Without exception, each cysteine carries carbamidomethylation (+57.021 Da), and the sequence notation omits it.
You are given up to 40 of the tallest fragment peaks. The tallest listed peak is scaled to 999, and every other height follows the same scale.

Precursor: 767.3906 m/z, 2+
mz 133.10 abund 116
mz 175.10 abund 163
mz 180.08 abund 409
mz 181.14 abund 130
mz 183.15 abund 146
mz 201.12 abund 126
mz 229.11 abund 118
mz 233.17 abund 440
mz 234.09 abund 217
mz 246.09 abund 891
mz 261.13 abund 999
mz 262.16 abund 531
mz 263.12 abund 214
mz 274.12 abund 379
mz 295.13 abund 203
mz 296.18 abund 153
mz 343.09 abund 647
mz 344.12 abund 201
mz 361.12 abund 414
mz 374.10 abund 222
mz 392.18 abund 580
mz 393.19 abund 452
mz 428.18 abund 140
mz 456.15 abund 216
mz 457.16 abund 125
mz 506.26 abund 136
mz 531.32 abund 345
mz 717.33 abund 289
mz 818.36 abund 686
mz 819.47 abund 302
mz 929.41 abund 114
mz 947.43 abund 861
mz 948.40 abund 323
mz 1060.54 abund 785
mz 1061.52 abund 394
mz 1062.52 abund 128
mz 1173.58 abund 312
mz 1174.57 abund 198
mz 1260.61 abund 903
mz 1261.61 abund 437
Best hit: CLSLIETGEGLWR, probability 99%
Molecular formula: C67H108N18O21S; Calculated mass: 1532.7657 Da; Intensity explained: 61%; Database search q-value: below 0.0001; Observed mass: 1532.767 Da; Residues whose order the peaks leave open: C1-L2, G8-E9, G10-W12
Assignments:
175.10: y1
531.32: y4
717.33: y6
818.36: y7
947.43: y8
1060.54: y9
1173.58: y10
1260.61: y11
274.12: b2
929.41: y8-H2O
133.10: a1
246.09: a2
343.09: b3-H2O or y2-H2O
361.12: y2 or b3
456.15: b4-H2O or y3-H2O
819.47: y7 iso1
948.40: y8 iso1
1061.52: y9 iso1
1174.57: y10 iso1
1261.61: y11 iso1

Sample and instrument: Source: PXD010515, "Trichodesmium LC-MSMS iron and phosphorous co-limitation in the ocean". The sample was sourced from Trichodesmium erythraeum IMS101. Trichodesmium erythraeum IMS101 was grown under replete, iron-limited, phosphorus-limited and Fe/P co-limited conditions. Cell lines had been selected under 380 or 750 ppm CO2 for about 7 years. The study compares label-free proteomes across nutrient and CO2 treatments with three biological replicates each. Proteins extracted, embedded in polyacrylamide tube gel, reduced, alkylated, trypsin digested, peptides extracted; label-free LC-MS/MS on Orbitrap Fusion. Sample conditions: strain: IMS101. The sample was digested using trypsin. These spectra were measured on Orbitrap Fusion. The fragment scans are low resolution (about ±0.5 m/z).